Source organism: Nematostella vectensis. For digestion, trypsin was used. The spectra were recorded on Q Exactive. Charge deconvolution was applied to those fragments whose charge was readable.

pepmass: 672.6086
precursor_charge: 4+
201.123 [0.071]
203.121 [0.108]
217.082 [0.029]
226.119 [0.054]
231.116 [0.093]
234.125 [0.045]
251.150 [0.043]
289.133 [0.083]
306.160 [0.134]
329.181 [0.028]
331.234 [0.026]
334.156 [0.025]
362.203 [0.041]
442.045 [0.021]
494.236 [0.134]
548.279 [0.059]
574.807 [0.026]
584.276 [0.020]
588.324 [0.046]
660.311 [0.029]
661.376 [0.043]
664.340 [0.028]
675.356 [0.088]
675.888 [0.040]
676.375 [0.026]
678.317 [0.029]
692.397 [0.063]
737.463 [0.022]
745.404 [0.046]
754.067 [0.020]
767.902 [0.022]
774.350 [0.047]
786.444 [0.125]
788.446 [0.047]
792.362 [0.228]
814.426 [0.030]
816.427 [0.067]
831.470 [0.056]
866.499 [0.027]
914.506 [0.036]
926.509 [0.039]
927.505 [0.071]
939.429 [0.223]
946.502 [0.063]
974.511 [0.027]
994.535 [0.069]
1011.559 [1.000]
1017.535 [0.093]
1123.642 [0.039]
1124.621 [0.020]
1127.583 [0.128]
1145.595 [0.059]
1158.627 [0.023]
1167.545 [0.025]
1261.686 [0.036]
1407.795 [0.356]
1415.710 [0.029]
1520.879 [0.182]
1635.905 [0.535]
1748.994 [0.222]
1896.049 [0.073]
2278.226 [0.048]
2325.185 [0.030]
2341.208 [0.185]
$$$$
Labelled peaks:
| m/z | ion |
|---|---|
| 331.234 | y3 |
| 737.463 | y7 |
| 866.499 | y8 |
| 1123.642 | y10 |
| 675.888 | y13²⁺ |
| 1407.795 | y14 |
| 1520.879 | y15 |
| 1635.905 | y16 |
| 1748.994 | y17 |
| 1896.049 | y18 |
| 251.150 | b2 |
| 494.236 | b5 |
| 678.317 | b7 |
| 792.362 | b8 |
| 939.429 | b9 |
| 1167.545 | b11 |
| 584.276 | b11²⁺ |
| 660.311 | b7-H2O |
| 774.350 | b8-H2O |
Matches: {"LHGGEPSNFLDLGGGIKEEGVLHALK": "very high"}
Formula: C120H191N33O37
Matched intensity: 40%
Backbone bonds with an ion: 13 of 25
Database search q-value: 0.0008
Source protein: Succinate--CoA ligase [GDP-forming] subunit beta, mitochondrial (NEMVEDRAFT_v1g163681, A7RX31)
Position in protein: 326-351
Protein's organism: Nematostella vectensis
Measured neutral mass: 2686.405 Da